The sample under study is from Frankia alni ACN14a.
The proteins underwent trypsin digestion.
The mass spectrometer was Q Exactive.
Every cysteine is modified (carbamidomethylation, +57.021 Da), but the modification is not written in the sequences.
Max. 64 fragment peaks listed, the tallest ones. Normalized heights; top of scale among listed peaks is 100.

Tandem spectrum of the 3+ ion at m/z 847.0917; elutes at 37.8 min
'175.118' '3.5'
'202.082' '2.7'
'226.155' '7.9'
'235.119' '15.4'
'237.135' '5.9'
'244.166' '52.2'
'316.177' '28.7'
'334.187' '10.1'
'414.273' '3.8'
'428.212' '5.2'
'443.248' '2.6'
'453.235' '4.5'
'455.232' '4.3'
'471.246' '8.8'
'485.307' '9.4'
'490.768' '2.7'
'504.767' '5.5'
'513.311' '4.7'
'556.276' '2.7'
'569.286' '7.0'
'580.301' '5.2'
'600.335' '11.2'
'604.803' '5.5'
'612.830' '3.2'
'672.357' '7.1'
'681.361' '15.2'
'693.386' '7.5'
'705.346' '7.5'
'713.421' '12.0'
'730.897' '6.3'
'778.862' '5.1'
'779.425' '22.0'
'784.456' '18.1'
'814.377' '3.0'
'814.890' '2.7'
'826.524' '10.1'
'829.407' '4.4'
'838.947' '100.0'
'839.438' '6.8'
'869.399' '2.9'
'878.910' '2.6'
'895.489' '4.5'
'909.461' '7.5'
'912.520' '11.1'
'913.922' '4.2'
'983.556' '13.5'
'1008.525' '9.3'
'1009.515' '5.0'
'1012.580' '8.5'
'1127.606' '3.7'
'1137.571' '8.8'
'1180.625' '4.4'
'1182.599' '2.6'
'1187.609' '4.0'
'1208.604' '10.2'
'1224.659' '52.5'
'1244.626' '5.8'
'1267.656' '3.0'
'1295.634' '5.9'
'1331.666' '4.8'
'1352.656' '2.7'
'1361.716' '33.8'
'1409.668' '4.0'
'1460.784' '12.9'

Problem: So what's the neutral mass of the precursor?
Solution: 2538.253 Da. Working: subtract the proton mass 1.00728 from the m/z, then multiply by 3.

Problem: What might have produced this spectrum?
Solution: KAWGHISEVEASGGM[Oxidation]AQAIDAGIPK [99%]

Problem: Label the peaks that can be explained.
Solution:
m/z 202.08: SGG internal
m/z 226.16: y2-H2O
m/z 244.17: y2
m/z 414.27: y4
m/z 428.21: QAID internal
m/z 443.25: b4
m/z 455.23: b8++
m/z 485.31: y5
m/z 504.77: b9++
m/z 569.29: b10++
m/z 580.30: b5
m/z 600.34: y6
m/z 604.80: b11++
m/z 693.39: b6
m/z 705.35: b14++
m/z 713.42: y7
m/z 778.86: b15++
m/z 784.46: y8
m/z 814.38: b16++
m/z 869.40: b17-H2O++
m/z 895.49: y9-NH3
m/z 909.46: b8
m/z 912.52: y9
m/z 913.92: b18++
m/z 983.56: y10
m/z 1008.53: b9
m/z 1137.57: b10
m/z 1180.63: y13-CH4SO
m/z 1187.61: y12
m/z 1208.60: b11
m/z 1244.63: y13
m/z 1267.66: y14-CH4SO
m/z 1295.63: b12
m/z 1331.67: y14
m/z 1352.66: b13
m/z 1409.67: b14
Apparently also in the isolation window: HPVHPDADLSLPGLAR (2+), giving y1 175.12, b2 235.12, b3 334.19, b4 471.25, y5 513.31, y10 1012.58, y11 1127.61, y12 1224.66, y13 1361.72, y14 1460.78